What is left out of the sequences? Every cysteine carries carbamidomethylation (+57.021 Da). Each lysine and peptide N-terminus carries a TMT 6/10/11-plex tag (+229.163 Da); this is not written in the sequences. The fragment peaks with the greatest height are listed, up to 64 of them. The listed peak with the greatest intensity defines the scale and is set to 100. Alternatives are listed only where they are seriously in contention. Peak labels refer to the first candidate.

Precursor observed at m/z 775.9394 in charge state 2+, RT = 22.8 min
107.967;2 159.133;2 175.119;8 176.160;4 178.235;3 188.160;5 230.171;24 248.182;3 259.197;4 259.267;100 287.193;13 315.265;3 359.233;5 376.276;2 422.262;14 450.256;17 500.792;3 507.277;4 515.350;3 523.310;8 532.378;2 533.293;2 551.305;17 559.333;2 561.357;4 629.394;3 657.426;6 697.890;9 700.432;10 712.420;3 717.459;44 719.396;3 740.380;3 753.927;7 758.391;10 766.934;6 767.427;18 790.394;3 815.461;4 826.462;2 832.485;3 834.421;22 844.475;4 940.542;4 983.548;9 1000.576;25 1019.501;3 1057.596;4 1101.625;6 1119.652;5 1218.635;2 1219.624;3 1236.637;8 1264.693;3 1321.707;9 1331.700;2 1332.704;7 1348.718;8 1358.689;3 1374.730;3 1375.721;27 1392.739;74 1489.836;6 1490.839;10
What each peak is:
mz,ion
175.119,y1
230.171,whole tag
259.197,a1
287.193,b1
422.262,a2
450.256,b2
500.792,y7++
515.350,y2-NH3
523.310,a3
532.378,y2
533.293,b3-H2O
551.305,b3
629.394,y3-NH3
700.432,y4-NH3
717.459,y4
719.396,b5
766.934,precursor-H2O++
767.427,precursor-NH3++
815.461,y5-NH3
826.462,int PADANK
832.485,y5
834.421,b6
983.548,y7-NH3
1000.576,y7
1019.501,b8
1101.625,y8
1264.693,y9
What it could be:
1. GYTPADANKR (confident, 99%)
Modified residues: only the fixed ones
Explained intensity: 44%
Backbone bonds with an ion: 7 of 9
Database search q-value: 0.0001
Observed mass: 1549.864 Da

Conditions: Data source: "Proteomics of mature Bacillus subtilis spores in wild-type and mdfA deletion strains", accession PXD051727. The biological source of the sample is Bacillus subtilis PY79. Experimental condition: strain: PY79; material: mature spores; extract: high pH reversed-phase peptide fraction; fraction: 4. Cleaved with trypsin. Data acquired on Orbitrap Fusion.